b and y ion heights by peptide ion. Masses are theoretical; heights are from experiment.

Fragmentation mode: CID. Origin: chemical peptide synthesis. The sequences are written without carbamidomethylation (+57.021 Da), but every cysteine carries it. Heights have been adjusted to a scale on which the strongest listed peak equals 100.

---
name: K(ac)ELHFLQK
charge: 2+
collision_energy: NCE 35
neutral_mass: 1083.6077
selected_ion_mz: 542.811
mz: [268.166,275.171,275.653,300.155,349.187,388.255,393.237,405.729,413.239,457.758,469.758,535.324,550.298,672.383,697.367,785.467,810.451,914.509,938.509]
ab: [1,14,2,27,4,26,3,6,31,3,14,48,14,50,33,100,69,11,81]
ion: ["y4 2+","y2","b4 2+","b2","b5 2+","y3","y6 2+","b6 2+","b3","y7 2+","b7 2+","y4","b4","y5","b5","y6","b6","y7","b7"]

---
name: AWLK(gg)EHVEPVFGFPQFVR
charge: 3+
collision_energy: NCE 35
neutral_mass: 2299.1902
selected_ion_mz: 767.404
mz: [258.124,274.187,275.161,307.176,323.687,371.208,371.698,397.221,421.256,425.732,440.227,489.761,499.266,548.801,549.314,554.283,597.327,602.809,613.346,646.367,652.343,661.848,711.382,725.878,742.388,754.388,779.912,793.436,827.922,844.433,850.457,876.449,879.447,940.478,965.502,978.516,997.525,1014.012,1022.044,1063.547,1096.594,1107.558,1115.084,1193.647,1204.611,1303.679,1322.689,1421.758,1450.748,1507.769,1654.838]
ab: [14,2,1,2,8,8,4,5,4,3,3,4,10,6,7,14,63,7,6,100,50,15,16,44,8,22,6,17,42,14,59,12,7,5,21,10,46,8,54,6,4,29,1,12,2,4,1,1,1,2,2]
ion: ["b2","y2","y4 2+","b4 2+","y5 2+","b3","b5 2+","y6 2+","y3","y7 2+","b6 2+","b7 2+","y8 2+","y9 2+","y4","b8 2+","y10 2+","b9 2+","b4","y5","b10 2+","y11 2+","y12 2+","b11 2+","b5","b12 2+","y13 2+","y6","b13 2+","y14 2+","y7","b14 2+","b6","b15 2+","y15 2+","b7","y8","b16 2+","y16 2+","b17 2+","y9","b8","y17 2+","y10","b9","b10","y11","y12","b11","b12","b13"]

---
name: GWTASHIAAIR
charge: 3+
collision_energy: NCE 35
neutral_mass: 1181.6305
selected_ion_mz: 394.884
mz: [215.642,244.108,272.184,345.156,359.240,384.230,419.748,430.277,470.272,503.225]
ab: [7,21,2,3,2,5,10,3,100,2]
ion: ["y4 2+","b2","y5 2+","b3","y3","y7 2+","y8 2+","y4","y9 2+","b5"]

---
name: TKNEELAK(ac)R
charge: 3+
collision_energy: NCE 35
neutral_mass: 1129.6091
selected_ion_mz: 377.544
mz: [173.116,175.119,208.634,230.150,237.121,265.176,301.643,329.698,344.193,345.224,358.185,393.703,416.262,451.241,473.235,478.756,515.288,529.346,602.278,658.388,715.362]
ab: [1,5,15,4,1,29,33,2,25,34,49,11,100,7,6,2,7,34,24,2,6]
ion: ["y2 2+","y1","y3 2+","b2","b4 2+","y4 2+","b5 2+","y5 2+","b3","y2","b6 2+","b7 2+","y3","y7 2+","b4","b8 2+","y8 2+","y4","b5","y5","b6"]

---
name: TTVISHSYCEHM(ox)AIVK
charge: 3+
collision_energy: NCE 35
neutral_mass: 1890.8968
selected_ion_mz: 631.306
mz: [203.103,246.181,302.171,357.702,415.255,430.302,502.287,577.338,583.770,589.761,658.290,695.816,714.397,731.808,739.332,767.327,795.874,823.869,843.439,845.408,873.403,895.932,1003.470,1178.515,1253.565]
ab: [3,2,3,2,2,1,5,4,3,6,2,21,5,3,63,4,81,14,3,100,20,5,2,1,1]
ion: ["b2","y2","b3","y6 2+","b4","y4","b5","y5","y9 2+","b10 2+","b11 2+","y11 2+","y6","b12 2+","y12 2+","b13 2+","y13 2+","b14 2+","y7","y14 2+","b15 2+","y15 2+","y8","b10","y10"]

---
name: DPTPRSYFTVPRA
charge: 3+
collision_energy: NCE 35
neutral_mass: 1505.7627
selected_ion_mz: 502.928
mz: [172.108,213.087,221.642,272.166,314.135,343.209,345.700,409.196,442.277,482.730,533.254,543.325,548.799,567.289,582.788,597.325,631.314,647.849,654.321,690.393,696.375,817.384,964.452,1065.500]
ab: [2,15,2,7,21,100,11,20,23,31,21,56,3,2,9,72,2,35,2,12,2,14,4,2]
ion: ["y3 2+","b2","y4 2+","y5 2+","b3","y3","y6 2+","b7 2+","y4","b8 2+","b9 2+","y5","y9 2+","b5","b10 2+","y10 2+","b11 2+","y11 2+","b6","y6","y12 2+","b7","b8","b9"]

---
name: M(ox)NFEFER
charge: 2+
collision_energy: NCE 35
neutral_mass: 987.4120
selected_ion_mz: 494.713
mz: [175.119,262.086,304.162,364.174,409.154,421.196,451.230,538.197,580.273,685.265,727.341,814.308,841.384]
ab: [16,42,29,5,54,2,79,18,100,5,92,6,11]
ion: ["y1","b2","y2","y5 2+","b3","y6 2+","y3","b4","y4","b5","y5","b6","y6"]

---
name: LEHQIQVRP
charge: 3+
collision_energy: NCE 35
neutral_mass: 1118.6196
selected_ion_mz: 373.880
mz: [116.071,243.134,250.153,254.629,272.172,306.695,311.171,380.193,424.735,439.254,499.299,502.785,503.775,508.251,612.383,621.336,749.394]
ab: [5,14,7,5,14,18,25,5,5,44,100,14,67,19,5,18,2]
ion: ["y1","b2","y4 2+","b4 2+","y2","y5 2+","b5 2+","b3","b7 2+","y7 2+","y4","b8 2+","y8 2+","b4","y5","b5","b6"]